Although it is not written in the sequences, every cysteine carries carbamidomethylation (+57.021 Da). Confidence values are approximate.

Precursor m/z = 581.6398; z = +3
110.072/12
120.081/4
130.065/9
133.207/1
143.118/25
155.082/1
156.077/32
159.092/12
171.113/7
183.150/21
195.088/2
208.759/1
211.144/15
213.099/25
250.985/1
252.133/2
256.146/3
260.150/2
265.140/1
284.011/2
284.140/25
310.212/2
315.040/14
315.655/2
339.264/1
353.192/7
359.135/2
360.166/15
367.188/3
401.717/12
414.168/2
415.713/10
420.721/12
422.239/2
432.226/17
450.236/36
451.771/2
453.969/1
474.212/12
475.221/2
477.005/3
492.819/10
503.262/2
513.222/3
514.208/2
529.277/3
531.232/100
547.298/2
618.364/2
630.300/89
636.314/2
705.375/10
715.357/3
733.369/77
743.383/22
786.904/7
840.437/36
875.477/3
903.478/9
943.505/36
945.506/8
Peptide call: GIPPGPTPWPLVGNFGH
Est. probability: 99%
Other contenders: n/a
Modifications: none
Molecular formula: C84H119N21O20
Calculated mass: 1741.8940 Da
Intensity explained: 68%
Backbone bonds with an ion: 10 of 16
Taxon: Homo sapiens
Observed mass: 1741.898 Da
Ion assignments: 531.232 y5, 630.300 y6, 840.437 y8, 450.236 internal-PPGPT, 156.077 y1, 284.140 internal-PW, 213.099 y2, 143.118 a2, 743.383 y7, 183.150 internal-IP-CO, 211.144 internal-IP, 360.166 y3, 159.092 imm(W), 110.072 imm(H), 474.212 y4, 420.721 y8^2, 903.478 b9, 171.113 b2, 786.904 y15^2, 120.081 imm(F), 256.146 internal-PW-CO, 875.477 a9, 422.239 b5, 310.212 internal-PLV, 636.314 internal-PGPTPW, 514.208 y5-NH3, 315.655 y6^2, 195.088 y2-H2O, 252.133 internal-PPG, 155.082 internal-PG

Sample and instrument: Sample from Homo sapiens. Fragment ions were generated by HCD.